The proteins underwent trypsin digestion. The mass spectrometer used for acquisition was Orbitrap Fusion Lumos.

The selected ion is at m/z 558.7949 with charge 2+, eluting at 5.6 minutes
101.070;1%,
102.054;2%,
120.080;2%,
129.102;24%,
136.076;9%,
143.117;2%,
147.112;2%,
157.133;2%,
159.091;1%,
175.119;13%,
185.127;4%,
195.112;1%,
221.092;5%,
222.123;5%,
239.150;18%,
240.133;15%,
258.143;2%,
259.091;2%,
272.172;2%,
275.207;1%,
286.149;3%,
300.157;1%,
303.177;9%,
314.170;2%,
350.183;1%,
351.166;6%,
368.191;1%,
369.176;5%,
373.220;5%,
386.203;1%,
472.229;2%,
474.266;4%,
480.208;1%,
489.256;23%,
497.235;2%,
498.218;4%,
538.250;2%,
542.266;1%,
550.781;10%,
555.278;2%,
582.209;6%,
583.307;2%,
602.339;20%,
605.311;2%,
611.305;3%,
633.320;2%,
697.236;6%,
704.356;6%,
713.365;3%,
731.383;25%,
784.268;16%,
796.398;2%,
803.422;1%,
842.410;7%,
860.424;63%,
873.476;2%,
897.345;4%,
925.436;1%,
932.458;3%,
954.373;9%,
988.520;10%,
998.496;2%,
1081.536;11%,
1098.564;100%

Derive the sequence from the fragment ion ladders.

With a charge of 2+, the precursor at m/z 558.7949 amounts to 1115.575 Da as a neutral molecule.

y fragments, read from the C-terminus, starting with one water and one proton (19.018):
y1 175.119: +156.101 = R
y2 303.177: +128.058 = Q
y3 489.256: +186.079 = W
y4 602.339: +113.083 = L/I
y5 731.383: +129.044 = E
y6 860.424: +129.041 = E
y7 988.520: +128.096 = K
What remains between the final y ion and the whole peptide (MH+)? 128.06 = Q

The spectrum is assigned to QKEELWQR, calculated mass 1115.572 Da. The masses do not tell L from I, so that choice is not read from the ladders.

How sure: high, 99%
Explained peaks: 101.07 -> a1 | 102.05 -> imm(E) | 159.09 -> imm(W) | 175.12 -> y1 | 239.15 -> b2-H2O | 240.13 -> b2-NH3 | 258.14 -> internal-KE | 259.09 -> internal-EE | 286.15 -> y2-NH3 | 303.18 -> y2 | 368.19 -> b3-H2O | 369.18 -> b3-NH3 | 386.20 -> b3 | 472.23 -> y3-NH3 | 489.26 -> y3 | 497.24 -> b4-H2O | 498.22 -> b4-NH3 | 602.34 -> y4 | 611.31 -> b5-NH3 | 713.37 -> y5-H2O | 731.38 -> y5 | 796.40 -> b6-H2O | 842.41 -> y6-H2O | 860.42 -> y6 | 925.44 -> b7-NH3 | 988.52 -> y7